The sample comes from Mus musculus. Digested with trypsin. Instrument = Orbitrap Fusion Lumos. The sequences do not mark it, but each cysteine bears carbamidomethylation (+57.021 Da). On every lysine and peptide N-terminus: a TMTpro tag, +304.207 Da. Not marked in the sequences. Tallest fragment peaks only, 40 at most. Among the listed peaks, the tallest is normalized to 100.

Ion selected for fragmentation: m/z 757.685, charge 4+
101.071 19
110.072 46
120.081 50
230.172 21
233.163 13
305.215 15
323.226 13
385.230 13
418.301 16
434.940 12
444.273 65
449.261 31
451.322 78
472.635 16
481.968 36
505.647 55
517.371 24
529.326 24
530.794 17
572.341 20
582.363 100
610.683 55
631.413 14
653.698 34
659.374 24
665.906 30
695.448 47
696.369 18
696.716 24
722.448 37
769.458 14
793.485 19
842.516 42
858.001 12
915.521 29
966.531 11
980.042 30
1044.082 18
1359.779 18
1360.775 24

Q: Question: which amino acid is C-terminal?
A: K, lysine.

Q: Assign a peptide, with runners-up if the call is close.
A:
1) LVHDKELAAEDEQVFLMK, firm, 99%

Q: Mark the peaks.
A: {"y1": 451.322, "y2": 582.363, "y3": 695.448, "y4": 842.516, "b1": 418.301, "b2": 517.371, "b4": 769.458, "b4++": 385.230, "b6++": 665.906, "b6+++": 444.273, "b7++": 722.448, "b7+++": 481.968, "b8+++": 505.647, "b9++": 793.485, "b9+++": 529.326, "b10++": 858.001, "b10+++": 572.341, "b11++": 915.521, "b11+++": 610.683, "b12++": 980.042, "b12+++": 653.698, "b13++": 1044.082, "imm(Q)": 101.071, "imm(H)": 110.072, "imm(F)": 120.081, "whole tag": 305.215}

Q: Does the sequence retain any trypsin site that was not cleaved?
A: Yes, 1: after K5.

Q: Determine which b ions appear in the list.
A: b1, b2, b4, b6, b7, b8, b9, b10, b11, b12 and b13.